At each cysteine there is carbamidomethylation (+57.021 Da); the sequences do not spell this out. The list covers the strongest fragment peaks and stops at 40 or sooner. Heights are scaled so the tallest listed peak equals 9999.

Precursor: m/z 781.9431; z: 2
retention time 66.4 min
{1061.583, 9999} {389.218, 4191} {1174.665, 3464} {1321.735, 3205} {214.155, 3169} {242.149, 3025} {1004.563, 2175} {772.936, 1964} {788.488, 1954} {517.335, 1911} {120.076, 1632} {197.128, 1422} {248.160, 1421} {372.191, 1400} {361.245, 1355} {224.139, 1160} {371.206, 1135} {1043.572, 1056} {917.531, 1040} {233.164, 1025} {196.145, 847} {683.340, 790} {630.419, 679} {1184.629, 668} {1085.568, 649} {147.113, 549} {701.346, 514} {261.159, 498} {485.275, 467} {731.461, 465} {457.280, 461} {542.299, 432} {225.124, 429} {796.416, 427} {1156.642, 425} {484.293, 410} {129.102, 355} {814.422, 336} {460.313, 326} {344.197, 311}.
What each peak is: 147.11: y(1) +K, 248.16: y(2) +T, 361.25: y(3) +I, 460.31: y(4) +V, 517.34: y(5) +G, 630.42: y(6) +I, 731.46: y(7) +T, 788.49: y(8) +G, 917.53: y(9) +E, 1004.56: y(10) +S, 1061.58: y(11) +G, 1174.67: y(12) +I, 1321.74: y(13) +F, 242.15: b(2) +QL, 389.22: b(3) +F, 129.10: y(1)-H2O, 1043.57: y(11)-H2O, 224.14: b(2)-H2O, 225.12: b(2)-NH3, 371.21: b(3)-H2O, 372.19: b(3)-NH3, 484.29: b(4)-H2O, 485.28: b(4)-NH3, 542.30: b(5)-NH3, 1085.57: b(11)-H2O, 1184.63: b(12)-H2O, 214.16: a(2), 772.94: precursor-H2O++, 233.16: int LF-CO, 261.16: int LF
Candidate: QLFIGSEGTIGVITK - 99%
Theoretical neutral mass: 1561.8716 Da
Precursor mass error: +0.1 ppm
Bonds covered: 13 of 14
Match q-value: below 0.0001
Protein: D-lactate dehydrogenase (cytochrome) (SMACR_02202, A0A8S8ZRL6)
Residues: 276-290
Species: Sordaria macrospora
Precursor neutral mass: 1561.872 Da
Order taken from the database: Q1-L2

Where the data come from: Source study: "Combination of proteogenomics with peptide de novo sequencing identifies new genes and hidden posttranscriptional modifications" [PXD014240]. The biological source of the sample is Sordaria macrospora. The sample: strain: R19027 (wild type); genotype: wild type; genome: PRJNA391581; material: mycelium; time: 7 days; medium: BMM liquid medium; method: trypsin digestion, pH 8. Cleaved with trypsin.